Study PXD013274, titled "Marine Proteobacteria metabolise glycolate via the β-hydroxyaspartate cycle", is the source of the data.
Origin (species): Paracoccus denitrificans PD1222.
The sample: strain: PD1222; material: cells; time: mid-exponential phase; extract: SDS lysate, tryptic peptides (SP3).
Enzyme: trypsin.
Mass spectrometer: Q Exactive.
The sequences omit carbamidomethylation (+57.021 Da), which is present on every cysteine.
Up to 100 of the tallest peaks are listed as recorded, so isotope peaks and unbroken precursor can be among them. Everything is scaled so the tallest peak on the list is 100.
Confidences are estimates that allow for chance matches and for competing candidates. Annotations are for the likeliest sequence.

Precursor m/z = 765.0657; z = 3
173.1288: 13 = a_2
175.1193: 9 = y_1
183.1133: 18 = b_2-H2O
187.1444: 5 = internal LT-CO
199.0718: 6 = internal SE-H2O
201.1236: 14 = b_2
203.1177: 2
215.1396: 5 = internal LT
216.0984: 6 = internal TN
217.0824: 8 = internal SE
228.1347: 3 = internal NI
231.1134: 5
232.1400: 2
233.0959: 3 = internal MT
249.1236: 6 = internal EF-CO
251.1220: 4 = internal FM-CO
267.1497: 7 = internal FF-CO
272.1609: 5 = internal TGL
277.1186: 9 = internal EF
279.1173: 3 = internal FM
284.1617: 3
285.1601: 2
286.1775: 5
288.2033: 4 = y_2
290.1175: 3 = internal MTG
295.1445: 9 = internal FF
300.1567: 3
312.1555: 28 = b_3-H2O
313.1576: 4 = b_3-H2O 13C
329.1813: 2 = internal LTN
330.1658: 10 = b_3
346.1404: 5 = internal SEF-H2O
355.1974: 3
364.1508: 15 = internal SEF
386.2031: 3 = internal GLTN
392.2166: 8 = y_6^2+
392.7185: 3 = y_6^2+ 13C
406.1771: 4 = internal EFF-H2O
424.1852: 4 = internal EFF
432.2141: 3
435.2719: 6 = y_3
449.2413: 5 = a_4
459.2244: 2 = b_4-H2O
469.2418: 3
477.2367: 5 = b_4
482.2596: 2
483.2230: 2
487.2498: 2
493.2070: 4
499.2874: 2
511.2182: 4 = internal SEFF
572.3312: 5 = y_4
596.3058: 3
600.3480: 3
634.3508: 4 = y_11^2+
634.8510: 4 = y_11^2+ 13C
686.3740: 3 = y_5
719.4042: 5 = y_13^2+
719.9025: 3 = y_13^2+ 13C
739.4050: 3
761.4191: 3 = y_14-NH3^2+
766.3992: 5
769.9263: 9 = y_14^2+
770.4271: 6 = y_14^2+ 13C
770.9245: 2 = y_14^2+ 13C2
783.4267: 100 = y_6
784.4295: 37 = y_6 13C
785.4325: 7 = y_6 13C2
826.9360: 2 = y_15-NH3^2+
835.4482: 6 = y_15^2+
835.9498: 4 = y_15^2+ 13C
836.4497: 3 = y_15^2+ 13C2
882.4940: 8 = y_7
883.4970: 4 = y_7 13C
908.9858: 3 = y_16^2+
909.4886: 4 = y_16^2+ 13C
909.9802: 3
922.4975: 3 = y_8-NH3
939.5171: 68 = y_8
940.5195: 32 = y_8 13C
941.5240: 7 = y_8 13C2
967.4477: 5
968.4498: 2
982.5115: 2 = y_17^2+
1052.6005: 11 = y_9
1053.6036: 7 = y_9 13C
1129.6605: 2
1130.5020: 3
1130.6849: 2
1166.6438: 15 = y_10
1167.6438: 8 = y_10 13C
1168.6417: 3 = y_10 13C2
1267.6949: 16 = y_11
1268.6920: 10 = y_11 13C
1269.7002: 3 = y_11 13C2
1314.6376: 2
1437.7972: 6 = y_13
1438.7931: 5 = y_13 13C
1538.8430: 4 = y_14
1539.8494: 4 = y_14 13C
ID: LSEFFMTGLTNIGVPNHFIR [99%]
Bonds covered: 17 of 19
Residues the ladder does not order: L1-S2, G8-L9